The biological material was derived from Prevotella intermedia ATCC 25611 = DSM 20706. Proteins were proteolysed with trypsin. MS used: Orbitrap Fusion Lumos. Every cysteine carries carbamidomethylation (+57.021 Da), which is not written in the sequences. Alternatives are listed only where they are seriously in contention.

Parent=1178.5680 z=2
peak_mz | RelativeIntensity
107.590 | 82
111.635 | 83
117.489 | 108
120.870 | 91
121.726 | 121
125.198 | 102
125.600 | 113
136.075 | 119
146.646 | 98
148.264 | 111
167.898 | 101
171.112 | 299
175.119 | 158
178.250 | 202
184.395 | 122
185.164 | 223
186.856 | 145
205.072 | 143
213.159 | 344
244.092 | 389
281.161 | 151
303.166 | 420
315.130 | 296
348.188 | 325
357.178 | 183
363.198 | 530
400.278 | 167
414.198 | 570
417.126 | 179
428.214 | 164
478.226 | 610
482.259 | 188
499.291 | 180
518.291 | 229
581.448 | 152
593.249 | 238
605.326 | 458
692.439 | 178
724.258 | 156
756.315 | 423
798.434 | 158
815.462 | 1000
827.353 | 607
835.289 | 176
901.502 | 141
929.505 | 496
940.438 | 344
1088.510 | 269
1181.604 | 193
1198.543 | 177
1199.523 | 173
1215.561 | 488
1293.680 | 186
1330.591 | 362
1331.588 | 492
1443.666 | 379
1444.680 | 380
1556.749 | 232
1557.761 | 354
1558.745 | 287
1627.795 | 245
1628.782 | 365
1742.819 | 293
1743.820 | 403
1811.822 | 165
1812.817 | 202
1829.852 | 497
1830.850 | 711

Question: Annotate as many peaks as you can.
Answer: [(175.119, "y1 +R"), (363.198, "y3 +TS"), (478.226, "y4 +D"), (593.249, "y5 +D"), (756.315, "y6 +Y"), (827.353, "y7 +A"), (940.438, "y8 +L"), (1215.561, "y10 +QF"), (1330.591, "y11 +D"), (1443.666, "y12 +L"), (1556.749, "y13 +L"), (1627.795, "y14 +A"), (1742.819, "y15 +D"), (1829.852, "y16 +S"), (171.112, "b2 +VA"), (414.198, "b4 +DQ"), (1198.543, "y10-NH3"), (1812.817, "y16-NH3"), (315.130, "int ADQ"), (357.178, "int DQI"), (428.214, "int ADQI"), (136.075, "imm Y"), (1331.588, "y11 13C"), (1444.680, "y12 13C"), (1557.761, "y13 13C"), (1743.820, "y15 13C"), (1830.850, "y16 13C")]

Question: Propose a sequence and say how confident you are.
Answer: VADQISDALLDQFLAYDDTSR (very strong)

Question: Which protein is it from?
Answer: S-adenosylmethionine synthase (metK, A0A3R7XWT8), residues 18 to 38.

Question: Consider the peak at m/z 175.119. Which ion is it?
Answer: The ion y1 gives the peak at m/z 175.119; it corresponds to the last residue (R), charge 1+.

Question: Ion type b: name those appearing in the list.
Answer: b2 and b4.

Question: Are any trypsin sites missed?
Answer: None.